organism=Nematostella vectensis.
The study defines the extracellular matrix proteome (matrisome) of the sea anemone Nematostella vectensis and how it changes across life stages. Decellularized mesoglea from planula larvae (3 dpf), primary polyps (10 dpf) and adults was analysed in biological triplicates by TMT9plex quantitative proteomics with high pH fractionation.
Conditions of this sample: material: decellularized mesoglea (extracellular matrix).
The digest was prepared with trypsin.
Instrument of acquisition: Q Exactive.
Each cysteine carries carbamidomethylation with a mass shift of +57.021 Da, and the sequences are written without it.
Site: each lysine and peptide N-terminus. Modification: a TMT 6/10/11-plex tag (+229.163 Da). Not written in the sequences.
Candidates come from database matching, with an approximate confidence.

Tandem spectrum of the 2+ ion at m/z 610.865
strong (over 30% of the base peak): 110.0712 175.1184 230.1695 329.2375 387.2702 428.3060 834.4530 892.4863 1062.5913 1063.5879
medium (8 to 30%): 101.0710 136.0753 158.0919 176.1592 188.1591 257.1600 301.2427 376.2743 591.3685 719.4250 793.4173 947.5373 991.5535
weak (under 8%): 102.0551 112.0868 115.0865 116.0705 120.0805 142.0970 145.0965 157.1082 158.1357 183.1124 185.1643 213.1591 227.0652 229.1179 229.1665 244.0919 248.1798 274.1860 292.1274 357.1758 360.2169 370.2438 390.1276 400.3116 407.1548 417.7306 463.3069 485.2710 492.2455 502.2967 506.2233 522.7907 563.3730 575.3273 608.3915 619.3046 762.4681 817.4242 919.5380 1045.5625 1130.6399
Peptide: VVYQDIVR
Confidence in the match: almost certain, 99%
Mods: only the fixed ones; Chemical formula: C53[13C]4H94N13[15N]O15; Cleavages seen: 7 of 7; Order taken from the database: none
Peak labels: 834.4530 -> b5, 175.1184 -> y1, 230.1695 -> tag ion, 387.2702 -> y3, 329.2375 -> b1, 892.4863 -> y7, 428.3060 -> b2, 301.2427 -> a1, 591.3685 -> b3, 947.5373 -> b6, 793.4173 -> y6, 257.1600 -> y2-NH3, 136.0753 -> imm. Y, 158.0919 -> y1-NH3, 719.4250 -> b4, 101.0710 -> imm. Q, 407.1548 -> internal YQD, 112.0868 -> imm. R-NH3, 213.1591 -> internal IV, 506.2233 -> internal VYQD, 274.1860 -> y2, 244.0919 -> internal QD, 185.1643 -> internal IV-CO, 292.1274 -> internal YQ, 400.3116 -> a2, 817.4242 -> b5-NH3, 502.2967 -> y4, 919.5380 -> a6, 563.3730 -> a3, 485.2710 -> y4-NH3, 370.2438 -> y3-NH3, 157.1082 -> y1-H2O, 229.1179 -> internal DI, 357.1758 -> internal QDI